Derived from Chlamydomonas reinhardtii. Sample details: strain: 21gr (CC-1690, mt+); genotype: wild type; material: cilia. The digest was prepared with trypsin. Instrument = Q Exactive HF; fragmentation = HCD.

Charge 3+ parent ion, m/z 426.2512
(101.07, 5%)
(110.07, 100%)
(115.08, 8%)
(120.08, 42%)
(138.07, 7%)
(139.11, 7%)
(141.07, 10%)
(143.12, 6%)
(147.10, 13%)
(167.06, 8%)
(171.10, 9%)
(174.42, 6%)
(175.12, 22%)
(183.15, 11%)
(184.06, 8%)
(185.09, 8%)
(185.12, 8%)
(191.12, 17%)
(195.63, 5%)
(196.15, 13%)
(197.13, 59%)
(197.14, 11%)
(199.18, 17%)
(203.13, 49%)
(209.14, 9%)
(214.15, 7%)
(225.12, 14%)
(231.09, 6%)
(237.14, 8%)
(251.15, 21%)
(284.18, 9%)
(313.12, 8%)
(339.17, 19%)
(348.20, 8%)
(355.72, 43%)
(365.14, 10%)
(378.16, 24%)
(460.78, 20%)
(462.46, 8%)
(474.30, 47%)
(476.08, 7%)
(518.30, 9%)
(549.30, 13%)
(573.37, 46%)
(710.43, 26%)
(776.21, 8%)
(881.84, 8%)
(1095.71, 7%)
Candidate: QLDPLHVSVLR
Estimated confidence: confident
Elemental formula: C57H97N17O16
Theoretical neutral mass: 1275.7299 Da
Precursor mass error: +1.4 ppm
Share of listed intensity explained: 50%
Protein's organism: Chlamydomonas reinhardtii
Neutral mass: 1275.732 Da
Fragment ions:
(101.07, 5%) <a1>
(110.07, 100%) <immonium H>
(115.08, 8%) <?>
(120.08, 42%) <?>
(138.07, 7%) <?>
(139.11, 7%) <?>
(141.07, 10%) <?>
(143.12, 6%) <?>
(147.10, 13%) <?>
(167.06, 8%) <?>
(171.10, 9%) <?>
(174.42, 6%) <?>
(175.12, 22%) <y1>
(183.15, 11%) <?>
(184.06, 8%) <?>
(185.09, 8%) <?>
(185.12, 8%) <?>
(191.12, 17%) <?>
(195.63, 5%) <?>
(196.15, 13%) <?>
(197.13, 59%) <?>
(197.14, 11%) <?>
(199.18, 17%) <?>
(203.13, 49%) <?>
(209.14, 9%) <internal HV-CO>
(214.15, 7%) <a2>
(225.12, 14%) <b2-NH3>
(231.09, 6%) <?>
(237.14, 8%) <internal HV>
(251.15, 21%) <internal LH>
(284.18, 9%) <?>
(313.12, 8%) <?>
(339.17, 19%) <b3-H2O>
(348.20, 8%) <internal PLH>
(355.72, 43%) <y6 2+>
(365.14, 10%) <?>
(378.16, 24%) <?>
(460.78, 20%) <y8 2+>
(462.46, 8%) <?>
(474.30, 47%) <y4>
(476.08, 7%) <?>
(518.30, 9%) <y9 2+>
(549.30, 13%) <b5-H2O>
(573.37, 46%) <y5>
(710.43, 26%) <y6>
(776.21, 8%) <?>
(881.84, 8%) <?>
(1095.71, 7%) <?>